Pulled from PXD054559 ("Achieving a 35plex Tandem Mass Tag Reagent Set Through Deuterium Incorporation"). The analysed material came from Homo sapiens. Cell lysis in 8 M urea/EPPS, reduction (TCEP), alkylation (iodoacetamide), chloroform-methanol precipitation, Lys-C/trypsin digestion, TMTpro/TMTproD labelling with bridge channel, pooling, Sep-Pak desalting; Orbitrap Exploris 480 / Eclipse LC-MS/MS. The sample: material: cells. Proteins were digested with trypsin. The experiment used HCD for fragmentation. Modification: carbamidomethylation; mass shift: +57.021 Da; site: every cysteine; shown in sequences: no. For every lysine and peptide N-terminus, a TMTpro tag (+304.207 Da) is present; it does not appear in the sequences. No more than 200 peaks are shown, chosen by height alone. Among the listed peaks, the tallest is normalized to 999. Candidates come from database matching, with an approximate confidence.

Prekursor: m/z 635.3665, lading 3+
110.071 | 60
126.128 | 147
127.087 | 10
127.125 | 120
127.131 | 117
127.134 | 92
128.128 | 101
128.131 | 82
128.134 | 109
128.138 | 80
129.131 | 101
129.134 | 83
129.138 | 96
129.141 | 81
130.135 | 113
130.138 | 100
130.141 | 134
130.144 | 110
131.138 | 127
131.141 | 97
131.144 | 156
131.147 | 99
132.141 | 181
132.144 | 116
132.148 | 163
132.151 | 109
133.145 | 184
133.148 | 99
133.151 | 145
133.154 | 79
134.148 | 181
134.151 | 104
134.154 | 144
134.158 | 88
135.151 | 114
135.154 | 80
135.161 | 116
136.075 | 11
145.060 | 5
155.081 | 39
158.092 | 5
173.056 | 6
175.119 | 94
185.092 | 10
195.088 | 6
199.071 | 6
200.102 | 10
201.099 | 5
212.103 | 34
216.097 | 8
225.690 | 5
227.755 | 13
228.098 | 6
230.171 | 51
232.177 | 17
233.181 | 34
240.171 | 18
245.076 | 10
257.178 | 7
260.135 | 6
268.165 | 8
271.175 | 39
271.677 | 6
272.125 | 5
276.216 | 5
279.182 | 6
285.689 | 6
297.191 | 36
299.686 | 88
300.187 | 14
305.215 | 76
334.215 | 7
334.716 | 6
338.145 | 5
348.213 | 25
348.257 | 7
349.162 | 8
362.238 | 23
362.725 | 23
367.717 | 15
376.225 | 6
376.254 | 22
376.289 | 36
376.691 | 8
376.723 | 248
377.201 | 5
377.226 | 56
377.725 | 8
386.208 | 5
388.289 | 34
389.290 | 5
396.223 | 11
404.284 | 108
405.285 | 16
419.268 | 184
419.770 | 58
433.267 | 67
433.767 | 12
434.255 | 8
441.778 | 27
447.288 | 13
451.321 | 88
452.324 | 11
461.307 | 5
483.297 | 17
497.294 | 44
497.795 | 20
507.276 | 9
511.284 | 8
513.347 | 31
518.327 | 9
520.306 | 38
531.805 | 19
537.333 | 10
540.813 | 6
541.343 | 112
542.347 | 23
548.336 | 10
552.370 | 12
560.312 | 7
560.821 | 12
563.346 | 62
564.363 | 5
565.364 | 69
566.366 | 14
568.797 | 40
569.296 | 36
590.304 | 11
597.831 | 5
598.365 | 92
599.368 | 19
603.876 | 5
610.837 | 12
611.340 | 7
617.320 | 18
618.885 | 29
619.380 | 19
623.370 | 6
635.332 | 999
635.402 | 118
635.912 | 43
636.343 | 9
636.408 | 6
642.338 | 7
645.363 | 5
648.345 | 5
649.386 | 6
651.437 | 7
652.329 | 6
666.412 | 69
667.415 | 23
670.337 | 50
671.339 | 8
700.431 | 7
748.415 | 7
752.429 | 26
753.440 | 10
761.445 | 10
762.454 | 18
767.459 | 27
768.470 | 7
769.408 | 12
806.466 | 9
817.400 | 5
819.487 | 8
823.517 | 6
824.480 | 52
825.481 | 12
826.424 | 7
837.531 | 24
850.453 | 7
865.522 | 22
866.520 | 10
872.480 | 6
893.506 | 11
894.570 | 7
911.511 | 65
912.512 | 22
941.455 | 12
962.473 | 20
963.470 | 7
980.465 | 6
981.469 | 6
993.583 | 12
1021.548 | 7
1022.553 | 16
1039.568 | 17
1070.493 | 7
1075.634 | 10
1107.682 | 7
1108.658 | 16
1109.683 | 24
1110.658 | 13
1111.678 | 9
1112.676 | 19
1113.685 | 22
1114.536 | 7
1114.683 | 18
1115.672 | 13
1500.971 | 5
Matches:
1. VHGPGIQSGTTNK - secure
Mods: only the fixed ones; Precursor mass error: +0.2 ppm; Bond coverage: 12 of 12; From protein: Filamin-A (FLNA, P21333); Protein positions: 1360-1372; Protein's organism: Homo sapiens
Labelled peaks:
110.071 → imm. H
126.128 → reporter
127.087 → internal-GP-CO
127.125 → reporter
127.131 → reporter
127.134 → reporter
128.128 → reporter
128.131 → reporter
128.134 → reporter
128.138 → reporter
129.131 → reporter
129.134 → reporter
129.138 → reporter
129.141 → reporter
130.135 → reporter
130.138 → reporter
130.141 → reporter
130.144 → reporter
131.138 → reporter
131.141 → reporter
131.144 → reporter
131.147 → reporter
132.141 → reporter
132.144 → reporter
132.148 → reporter
132.151 → reporter
133.145 → reporter
133.148 → reporter
133.151 → reporter
133.154 → reporter
134.148 → reporter
134.151 → reporter
134.154 → reporter
134.158 → reporter
135.151 → reporter
135.154 → reporter
135.161 → reporter
145.060 → internal-SG
155.081 → internal-GP
195.088 → internal-HG
212.103 → internal-GPG
216.097 → internal-QS
268.165 → internal-PGI
271.175 → b2++
271.677 → b2++ isotope
299.686 → b3++
300.187 → b3++ isotope
305.215 → cleaved tag
348.213 → b4++
349.162 → internal-HGPG
367.717 → b5-H2O++
376.289 → a1+
376.723 → b5++
377.226 → b5++ isotope
377.725 → b5++ 2nd isotope
396.223 → internal-PGIQ
404.284 → b1+
405.285 → b1+ isotope
433.267 → b6++
433.767 → b6++ isotope
451.321 → y1+
452.324 → y1+ isotope
497.294 → b7++
497.795 → b7++ isotope
511.284 → y7-H2O++
513.347 → a2+
531.805 → b8-H2O++
540.813 → b8++
541.343 → b2+
542.347 → b2+ isotope
548.336 → y2-NH3+
560.312 → b9-H2O++
565.364 → y2+
566.366 → y2+ isotope
598.365 → b3+
599.368 → b3+ isotope
610.837 → b10-H2O++
611.340 → b10-H2O++ isotope
649.386 → y3-NH3+
666.412 → y3+
667.415 → y3+ isotope
767.459 → y4+
806.466 → y5-H2O+
824.480 → y5+
825.481 → y5+ isotope
837.531 → a6+
865.522 → b6+
866.520 → b6+ isotope
893.506 → y6-H2O+
911.511 → y6+
912.512 → y6+ isotope
993.583 → b7+
1022.553 → y7-NH3+
1039.568 → y7+